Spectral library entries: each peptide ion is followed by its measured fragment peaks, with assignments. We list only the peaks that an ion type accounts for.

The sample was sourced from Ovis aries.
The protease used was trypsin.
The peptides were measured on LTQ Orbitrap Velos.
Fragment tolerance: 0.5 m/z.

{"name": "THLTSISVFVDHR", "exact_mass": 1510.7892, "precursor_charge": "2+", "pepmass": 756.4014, "Mz": [239.08, 312.18, 334.21, 352.24, 425.28, 427.28, 435.25, 526.31, 540.23, 635.42, 636.47, 637.50, 653.43, 654.52, 673.42, 674.44, 722.54, 772.54, 821.52, 839.63, 840.69, 859.55, 860.54, 972.62, 973.62, 986.70, 1059.66, 1060.64, 1085.71, 1160.69, 1161.71, 1182.77, 1200.76, 1201.75, 1273.77, 1274.88], "intensity": [3818, 10000, 1154, 4280, 2512, 1067, 1210, 1625, 1151, 3787, 1014, 1368, 3755, 1110, 7427, 1676, 1750, 2961, 2932, 4656, 1252, 9404, 3018, 4319, 1302, 1886, 4529, 1604, 1885, 8887, 3076, 1375, 3755, 1541, 5728, 2389], "annotation": ["b2", "y2", "b3-H2O", "b3", "a4", "y3", "b4-H2O", "y4", "b5", "b6-H2O", "b6-H2O iso1", "y11++", "b6", "b6 iso1", "y5", "y5 iso1", "b7-H2O", "y6", "b8-H2O", "b8", "b8 iso1", "y7", "y7 iso1", "y8", "y8 iso1", "b9", "y9", "y9 iso1", "b10", "y10", "y10 iso1", "b11-H2O", "b11", "b11 iso1", "y11", "y11 iso1"]}
Probability correct: 99%